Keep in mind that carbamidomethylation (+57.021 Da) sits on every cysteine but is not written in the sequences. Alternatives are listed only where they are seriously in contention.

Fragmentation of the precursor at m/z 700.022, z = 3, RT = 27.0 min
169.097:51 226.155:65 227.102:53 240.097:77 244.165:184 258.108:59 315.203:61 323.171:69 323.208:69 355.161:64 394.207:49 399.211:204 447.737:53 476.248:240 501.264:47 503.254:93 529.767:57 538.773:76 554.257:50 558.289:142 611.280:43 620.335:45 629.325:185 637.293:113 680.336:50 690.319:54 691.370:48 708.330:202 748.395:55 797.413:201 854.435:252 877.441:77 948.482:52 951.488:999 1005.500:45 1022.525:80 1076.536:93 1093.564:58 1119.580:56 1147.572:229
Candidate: PPKAPEQEQAAPGPAAGGEAPK (confidence 99%)
Molecular formula: C91H144N26O31
Calculated mass: 2097.0491 Da
Matched intensity: 86%
Source protein: Brain acid soluble protein 1 (BASP1, P80723)
Location: 100-121
Measured neutral mass: 2097.044 Da
Termini: one end was not made by the enzyme
Stretches of unproven order: P1-K3, A4-E6, P14-A15, G18-E19, P21-K22
Annotation:
169.097 51 int AP
226.155 65 y2-H2O
227.102 53 int PE
240.097 77 int EQ-H2O
244.165 184 y2
258.108 59 int EQ
315.203 61 y3
323.171 69 int APGP
323.208 69 b3
355.161 64 int PEQ
394.207 49 int PGPAA
399.211 204 y9++
447.737 53 unknown
476.248 240 y11++
501.264 47 y5
503.254 93 b9++
529.767 57 b10-H2O++
538.773 76 b10++
554.257 50 unknown
558.289 142 y6
611.280 43 unknown
620.335 45 b6
629.325 185 y7
637.293 113 unknown
680.336 50 unknown
690.319 54 unknown
691.370 48 unknown
708.330 202 unknown
748.395 55 b7
797.413 201 y9
854.435 252 y10
877.441 77 b8
948.482 52 unknown
951.488 999 y11
1005.500 45 b9
1022.525 80 y12
1076.536 93 b10
1093.564 58 y13
1119.580 56 a11
1147.572 229 b11

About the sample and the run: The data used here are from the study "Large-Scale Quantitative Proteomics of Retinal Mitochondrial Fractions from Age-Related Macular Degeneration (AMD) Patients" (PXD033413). Material from Homo sapiens was analysed. Conditions of this sample: material: retinal pigment epithelium, organelle-enriched fraction; clinical group: early AMD (Minnesota Grading System stage 2). Cleaved with trypsin. What were the spectra measured on? Orbitrap Fusion Lumos.